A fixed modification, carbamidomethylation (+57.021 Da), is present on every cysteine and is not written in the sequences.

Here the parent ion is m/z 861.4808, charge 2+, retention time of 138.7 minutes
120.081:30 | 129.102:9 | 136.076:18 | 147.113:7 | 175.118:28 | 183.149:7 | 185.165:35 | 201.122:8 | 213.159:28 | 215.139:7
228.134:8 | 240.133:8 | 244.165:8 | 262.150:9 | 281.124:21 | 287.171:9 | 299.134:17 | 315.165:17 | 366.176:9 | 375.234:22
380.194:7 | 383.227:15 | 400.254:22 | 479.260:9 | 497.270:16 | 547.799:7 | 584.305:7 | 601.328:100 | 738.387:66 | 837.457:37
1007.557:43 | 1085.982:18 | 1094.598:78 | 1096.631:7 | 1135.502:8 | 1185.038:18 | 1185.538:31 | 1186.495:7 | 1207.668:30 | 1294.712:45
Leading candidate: LGSGLSLSGLVHPELSR - 99%
Modified residues: none | Precursor mass error: -0.1 ppm | Cleavages seen: 11 of 16 | Protein: Very long-chain specific acyl-CoA dehydrogenase, mitochondrial (ACADVL, P49748) | Taxon: Homo sapiens | Residues whose order the peaks leave open: L1-G4, G9-L10, P13-E14
Peak labels: {"y1": 175.12, "int LV-CO": 185.17, "int LS": 201.12, "int LV": 213.16, "b3-H2O": 240.13, "y2": 262.15, "a4": 287.17, "b4": 315.17, "y3": 375.23, "b6-H2O": 497.27, "y10^2+": 547.80, "y5-NH3": 584.31, "y5": 601.33, "y6": 738.39, "y7": 837.46, "y9": 1007.56, "y10": 1094.60, "y11": 1207.67, "y12": 1294.71}

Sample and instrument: The material is from Homo sapiens. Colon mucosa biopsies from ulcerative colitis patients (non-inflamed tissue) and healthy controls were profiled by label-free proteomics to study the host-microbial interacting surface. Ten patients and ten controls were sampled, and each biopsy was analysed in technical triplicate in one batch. Sample conditions: material: colon mucosa biopsy (sigmoid); clinical group: ulcerative colitis (non-inflamed tissue); method: nanoLC C18, Q Exactive Plus, positive DDA, label-free. The data were collected using HCD fragmentation.